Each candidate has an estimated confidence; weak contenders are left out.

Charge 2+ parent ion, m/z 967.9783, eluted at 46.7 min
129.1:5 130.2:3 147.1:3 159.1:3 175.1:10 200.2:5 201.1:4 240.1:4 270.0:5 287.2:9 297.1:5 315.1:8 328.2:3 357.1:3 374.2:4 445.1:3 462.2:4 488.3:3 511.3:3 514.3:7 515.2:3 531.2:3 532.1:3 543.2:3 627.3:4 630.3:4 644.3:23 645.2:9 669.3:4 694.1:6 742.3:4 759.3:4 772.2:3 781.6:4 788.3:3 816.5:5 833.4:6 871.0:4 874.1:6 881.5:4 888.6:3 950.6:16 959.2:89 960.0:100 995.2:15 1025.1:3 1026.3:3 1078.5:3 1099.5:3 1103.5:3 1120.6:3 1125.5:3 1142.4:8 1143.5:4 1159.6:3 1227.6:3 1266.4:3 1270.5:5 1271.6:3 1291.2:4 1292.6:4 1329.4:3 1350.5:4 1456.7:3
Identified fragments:
959.2 precursor-H2O++
644.3 y5
175.1 y1
645.2 y5 M+1
287.2 a2
315.1 b2
694.1 y12++
833.4 b7
297.1 b2-H2O
816.5 b7-NH3
627.3 y5-NH3
630.3 b5-H2O
374.2 y3
462.2 b3
742.3 y6-NH3
532.1 b4-NH3
888.6 y7
531.2 b4-H2O
1456.7 y13-NH3
445.1 b3-NH3
159.1 imm(W)
357.1 y3-NH3
Candidates:
- QWFSVQGITEDNRQAR - almost certain
Formula: C83H127N27O27; Mass error: +1.3 ppm; Intensity explained: 43%; Bond coverage: 8 of 15; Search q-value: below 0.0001; Residues the ladder does not order: Q1-W2, V5-G7, I8-T9, E10-D11, N12-R13, Q14-A15

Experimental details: The peptides result from digestion with trypsin. The instrument in this experiment was Orbitrap Fusion; ions were fragmented by HCD. Expect fragment mass errors of up to 0.5 m/z.